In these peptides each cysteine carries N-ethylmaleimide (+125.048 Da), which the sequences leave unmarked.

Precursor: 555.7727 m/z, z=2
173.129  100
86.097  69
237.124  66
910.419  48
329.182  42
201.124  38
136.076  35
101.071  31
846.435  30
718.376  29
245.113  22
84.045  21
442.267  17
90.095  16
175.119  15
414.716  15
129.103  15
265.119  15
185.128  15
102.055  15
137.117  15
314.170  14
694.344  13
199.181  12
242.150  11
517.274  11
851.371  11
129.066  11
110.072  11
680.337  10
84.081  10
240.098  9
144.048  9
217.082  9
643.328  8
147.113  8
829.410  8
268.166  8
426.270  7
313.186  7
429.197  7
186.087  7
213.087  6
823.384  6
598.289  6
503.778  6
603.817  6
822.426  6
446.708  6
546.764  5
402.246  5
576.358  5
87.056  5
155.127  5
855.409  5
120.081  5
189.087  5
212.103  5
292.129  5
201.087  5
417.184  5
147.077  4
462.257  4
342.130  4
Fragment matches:
147.113: y1 +K
462.257: y4 +SVE
694.344: y6 +TM
823.384: y7 +E
910.419: y8 +S
201.124: b2 +SL
129.103: y1-H2O
446.708: y8-H2O^2
173.129: a2
546.764: precursor-H2O^2
84.045: imm(E-H2O)
84.081: imm(K-NH3)
86.097: imm(L/I)
102.055: imm(E)
Matches: {"SLSETMSVEK": 0.99}
Molecular formula: C45H79N11O19S | Monoisotopic mass: 1109.5274 Da | Protein: Hyrax (hyx, Q9VHI1) | Residues: 172-181 | Order not fixed by the main ion series: S1-L2, T5-M6, S7-E9

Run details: This one is from Drosophila melanogaster. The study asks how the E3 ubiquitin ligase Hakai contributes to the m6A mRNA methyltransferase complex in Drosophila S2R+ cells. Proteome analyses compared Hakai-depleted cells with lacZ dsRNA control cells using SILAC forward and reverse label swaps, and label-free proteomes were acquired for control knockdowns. The sample: strain: S2R+; material: cells; silac mix: Hakai knockdown (heavy) vs lacZ control knockdown (light), forward. The peptides result from digestion with trypsin. The peptide ions were fragmented by HCD; the mass spectrometer was Q Exactive Plus.